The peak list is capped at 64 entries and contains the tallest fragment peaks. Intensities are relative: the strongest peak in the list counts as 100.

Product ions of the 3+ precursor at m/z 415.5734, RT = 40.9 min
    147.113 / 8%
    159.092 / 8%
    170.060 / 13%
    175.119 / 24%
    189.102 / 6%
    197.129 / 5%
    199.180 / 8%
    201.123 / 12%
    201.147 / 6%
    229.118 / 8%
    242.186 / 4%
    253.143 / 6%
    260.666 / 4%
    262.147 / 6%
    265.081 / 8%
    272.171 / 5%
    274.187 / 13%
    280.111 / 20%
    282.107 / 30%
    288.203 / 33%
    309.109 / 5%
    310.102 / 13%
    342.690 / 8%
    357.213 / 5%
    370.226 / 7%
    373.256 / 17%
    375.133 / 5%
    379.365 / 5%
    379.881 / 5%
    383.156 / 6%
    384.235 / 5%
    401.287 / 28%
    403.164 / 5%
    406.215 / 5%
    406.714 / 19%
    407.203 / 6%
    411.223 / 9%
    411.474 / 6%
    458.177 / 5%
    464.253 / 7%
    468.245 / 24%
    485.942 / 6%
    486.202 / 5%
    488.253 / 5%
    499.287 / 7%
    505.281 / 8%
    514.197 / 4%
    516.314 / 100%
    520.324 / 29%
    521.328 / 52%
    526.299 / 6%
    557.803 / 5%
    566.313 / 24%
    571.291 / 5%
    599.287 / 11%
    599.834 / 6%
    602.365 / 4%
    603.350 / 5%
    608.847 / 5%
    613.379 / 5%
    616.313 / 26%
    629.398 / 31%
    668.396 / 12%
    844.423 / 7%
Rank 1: IKDMQIDIIR
Confidence in the match: 99%
Lower-ranked matches: -
Modified residues: none | Bonds covered: 9 of 9 | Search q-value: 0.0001 | Protein's organism: Toxoplasma gondii | Order not fixed by the main ion series: none
Fragment matches:
mz,ion
175.119,y1
201.123,internal ID-CO
201.147,y3 2+
229.118,internal ID
242.186,b2
288.203,y2
357.213,b3
370.226,y6-H2O 2+
375.133,internal DMQ
401.287,y3
488.253,b4
499.287,y4-NH3
516.314,y4
557.803,y9-NH3 2+
566.313,y9 2+
599.287,b5-NH3
616.313,b5
629.398,y5
844.423,b7

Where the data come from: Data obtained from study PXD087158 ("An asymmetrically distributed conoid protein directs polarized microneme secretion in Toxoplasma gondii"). organism=Toxoplasma gondii ME49. Sample conditions: extract: streptavidin enrichment of biotinylated proteins, in-gel tryptic digest. Cleavage enzyme: trypsin.